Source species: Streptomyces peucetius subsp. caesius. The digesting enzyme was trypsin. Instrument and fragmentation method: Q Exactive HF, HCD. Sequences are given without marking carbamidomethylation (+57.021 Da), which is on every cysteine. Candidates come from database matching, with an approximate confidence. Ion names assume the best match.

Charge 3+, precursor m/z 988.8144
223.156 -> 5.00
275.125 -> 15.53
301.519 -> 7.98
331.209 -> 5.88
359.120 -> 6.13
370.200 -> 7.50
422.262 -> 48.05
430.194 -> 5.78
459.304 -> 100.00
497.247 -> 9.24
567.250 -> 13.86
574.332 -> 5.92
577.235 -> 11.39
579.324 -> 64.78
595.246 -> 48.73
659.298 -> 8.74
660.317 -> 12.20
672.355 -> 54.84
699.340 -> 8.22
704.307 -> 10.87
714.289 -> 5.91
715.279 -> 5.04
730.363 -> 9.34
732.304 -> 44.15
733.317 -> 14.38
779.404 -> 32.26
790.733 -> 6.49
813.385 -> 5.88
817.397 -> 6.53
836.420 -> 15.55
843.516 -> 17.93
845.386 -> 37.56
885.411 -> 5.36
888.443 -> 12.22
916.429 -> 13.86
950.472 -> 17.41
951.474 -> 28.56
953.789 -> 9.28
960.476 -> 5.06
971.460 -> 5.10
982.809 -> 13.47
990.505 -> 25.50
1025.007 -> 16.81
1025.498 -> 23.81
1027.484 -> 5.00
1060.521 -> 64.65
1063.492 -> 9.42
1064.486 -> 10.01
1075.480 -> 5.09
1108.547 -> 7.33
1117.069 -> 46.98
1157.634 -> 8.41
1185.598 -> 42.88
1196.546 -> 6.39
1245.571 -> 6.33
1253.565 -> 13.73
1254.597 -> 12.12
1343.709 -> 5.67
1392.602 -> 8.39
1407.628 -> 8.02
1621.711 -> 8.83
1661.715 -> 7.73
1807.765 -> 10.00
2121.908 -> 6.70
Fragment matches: 331.209 [y3 +GVR], 459.304 [y4 +K], 574.332 [y5 +D], 843.516 [y7 +IR], 422.262 [y7²⁺], 1157.634 [y10 +AQD], 579.324 [y10²⁺], 1343.709 [y12 +AD], 672.355 [y12²⁺], 779.404 [y14²⁺ +VD], 951.474 [y18²⁺], 1025.007 [y19²⁺ +F], 1060.521 [y20²⁺ +A], 1117.069 [y21²⁺ +I], 1185.598 [y22²⁺ +H], 888.443 [y25³⁺ +GVH], 950.472 [y27³⁺ +GE], 359.120 [b4], 595.246 [b6 +VH], 732.304 [b7 +H], 845.386 [b8 +I], 916.429 [b9 +A], 1063.492 [b10 +F], 1407.628 [b14], 1621.711 [b16 +VD], 2121.908 [b21], 1253.565 [b24²⁺ +IRD], 1108.547 [y21-NH3²⁺], 577.235 [b6-H2O], 714.289 [b7-H2O], 715.279 [b7-NH3], 567.250 [a6], 704.307 [a7], 817.397 [a8], 982.809 [prec-H2O³⁺], 275.125 [internal-HH], 1064.486 [b10+i]
Peptide: N[+0.9840]GEGVHHIAFGTADVDADAQDIRDKGVR, 0.90
Formula: C124H194N40O45 | Explained intensity: 78% | Cleavages seen: 15 of 27 | Protein: Methylmalonyl-CoA epimerase (mce, A0ABY6IBQ7) | Protein positions: 78-105 | Organism: Streptomyces peucetius | Observed mass: 2963.421 Da | Order taken from the database: G2-E3, V5-H6, G11-D14, V15-D16, A17-D18, A19-D21, I22-R23, G26-R28